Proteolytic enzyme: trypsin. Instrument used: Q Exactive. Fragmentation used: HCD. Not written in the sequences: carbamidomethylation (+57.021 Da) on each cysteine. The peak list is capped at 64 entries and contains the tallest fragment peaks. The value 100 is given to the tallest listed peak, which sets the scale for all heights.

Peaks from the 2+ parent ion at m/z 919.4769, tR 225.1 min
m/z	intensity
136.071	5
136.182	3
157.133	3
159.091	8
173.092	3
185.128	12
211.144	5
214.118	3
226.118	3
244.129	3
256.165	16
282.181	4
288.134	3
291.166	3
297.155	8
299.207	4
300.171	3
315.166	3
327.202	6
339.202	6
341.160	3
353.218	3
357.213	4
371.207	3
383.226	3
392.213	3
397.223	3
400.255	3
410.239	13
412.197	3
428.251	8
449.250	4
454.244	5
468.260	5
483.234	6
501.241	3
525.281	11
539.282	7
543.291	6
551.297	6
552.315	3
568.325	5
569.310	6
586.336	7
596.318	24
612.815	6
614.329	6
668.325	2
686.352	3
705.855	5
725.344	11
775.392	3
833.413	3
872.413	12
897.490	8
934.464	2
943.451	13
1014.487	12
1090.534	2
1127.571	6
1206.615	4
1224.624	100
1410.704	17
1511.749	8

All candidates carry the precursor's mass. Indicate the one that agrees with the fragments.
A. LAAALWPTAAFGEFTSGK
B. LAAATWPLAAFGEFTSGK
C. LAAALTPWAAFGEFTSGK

B: LAAATWPLAAFGEFTSGK.

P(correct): 99%
Interpreted peaks: 157.133 is a2 | 159.091 is immonium W | 173.092 is internal AT | 185.128 is b2 | 211.144 is internal PL | 214.118 is internal AAA | 226.118 is internal AAT-H2O | 244.129 is internal AAT | 256.165 is b3 | 282.181 is internal PLA | 288.134 is internal TW | 291.166 is y3 | 299.207 is a4 | 315.166 is internal AAAT | 327.202 is b4 | 353.218 is internal PLAA | 392.213 is y4 | 397.223 is internal WPL | 400.255 is a5 | 410.239 is b5-H2O | 428.251 is b5 | 468.260 is internal WPLA | 539.282 is y5 | 586.336 is a6 | 596.318 is b6-H2O | 612.815 is y12²⁺ | 614.329 is b6 | 668.325 is y6 | 705.855 is y13²⁺ | 725.344 is y7 | 872.413 is y8 | 943.451 is y9 | 1014.487 is y10 | 1127.571 is y11 | 1206.615 is y12-H2O | 1224.624 is y12 | 1410.704 is y13 | 1511.749 is y14